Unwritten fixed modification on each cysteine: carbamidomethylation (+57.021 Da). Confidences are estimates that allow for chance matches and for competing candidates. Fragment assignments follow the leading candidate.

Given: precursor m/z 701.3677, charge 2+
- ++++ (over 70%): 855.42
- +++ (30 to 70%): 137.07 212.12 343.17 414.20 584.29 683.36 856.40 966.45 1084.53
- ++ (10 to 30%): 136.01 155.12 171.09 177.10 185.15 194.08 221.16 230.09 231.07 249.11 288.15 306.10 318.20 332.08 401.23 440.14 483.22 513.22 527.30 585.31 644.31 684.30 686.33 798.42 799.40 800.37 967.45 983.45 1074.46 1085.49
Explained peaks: {"855.42": "y9", "414.20": "y4", "212.12": "y2", "584.29": "y6", "343.17": "y3", "966.45": "y10-NH3", "683.36": "y7", "1084.53": "y11", "856.40": "y9 iso1", "137.07": "y1-H2O", "171.09": "b2", "1085.49": "y11 iso1", "983.45": "y10", "155.12": "y1", "318.20": "b3", "585.31": "y6 iso1", "967.45": "y10-NH3 iso1", "401.23": "b4-H2O", "527.30": "y5", "798.42": "y8", "483.22": "y10-H2O^2", "684.30": "y7 iso1", "194.08": "y2-H2O"}
Rank 1: LGFTQGDVGLAMGK(+8.01)
Probability: 99%
Alternatives: n/a
Precursor mass error: -0.3 ppm
Explained intensity: 73%
Bonds covered: 12 of 13
Neutral mass: 1400.721 Da
Order not shown by the fragments: L1-G2

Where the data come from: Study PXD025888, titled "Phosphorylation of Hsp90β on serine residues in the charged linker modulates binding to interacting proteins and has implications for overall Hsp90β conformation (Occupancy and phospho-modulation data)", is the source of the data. Species of origin: Homo sapiens. Data acquired on Orbitrap Fusion. Fragments were measured at unit resolution, so match them within 0.5 m/z.